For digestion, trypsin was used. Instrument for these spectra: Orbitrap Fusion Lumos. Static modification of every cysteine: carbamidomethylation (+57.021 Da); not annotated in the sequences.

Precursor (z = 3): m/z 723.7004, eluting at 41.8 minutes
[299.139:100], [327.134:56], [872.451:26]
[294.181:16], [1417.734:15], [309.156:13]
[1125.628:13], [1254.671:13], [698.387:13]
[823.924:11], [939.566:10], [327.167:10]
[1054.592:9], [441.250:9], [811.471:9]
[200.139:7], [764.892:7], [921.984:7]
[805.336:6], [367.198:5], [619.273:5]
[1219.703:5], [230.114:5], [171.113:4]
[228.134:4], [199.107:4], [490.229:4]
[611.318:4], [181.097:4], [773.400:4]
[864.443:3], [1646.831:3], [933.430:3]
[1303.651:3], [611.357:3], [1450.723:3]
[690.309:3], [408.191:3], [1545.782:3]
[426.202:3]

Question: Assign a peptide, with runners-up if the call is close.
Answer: YYVPTQYEADKISGLFFK, near certain

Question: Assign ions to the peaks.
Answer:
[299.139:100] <a2>, [327.134:56] <b2>, [872.451:26] <y15^2>
[294.181:16] <y2>, [1417.734:15] <y12>, [309.156:13] <internal PTQ-H2O>
[1125.628:13] <y10>, [1254.671:13] <y11>, [698.387:13] <y6>
[823.924:11] <y14^2>, [939.566:10] <y8>, [327.167:10] <internal PTQ>
[1054.592:9] <y9>, [441.250:9] <y3>, [811.471:9] <y7>
[200.139:7] <unknown>, [764.892:7] <y13-NH3^2>, [921.984:7] <y16^2>
[805.336:6] <unknown>, [367.198:5] <unknown>, [619.273:5] <internal PTQYE>
[1219.703:5] <unknown>, [230.114:5] <internal TQ>, [171.113:4] <internal GL>
[228.134:4] <unknown>, [199.107:4] <internal PT>, [490.229:4] <internal PTQY>
[611.318:4] <unknown>, [181.097:4] <internal PT-H2O>, [773.400:4] <y13^2>
[864.443:3] <unknown>, [1646.831:3] <y14>, [933.430:3] <unknown>
[1303.651:3] <unknown>, [611.357:3] <y5>, [1450.723:3] <unknown>
[690.309:3] <internal PTQYEA>, [408.191:3] <b3-H2O>, [1545.782:3] <y13>
[426.202:3] <b3>

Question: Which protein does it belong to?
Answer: Uncharacterized protein (Fjoh_2059, A5FI83), residues 1345 to 1362.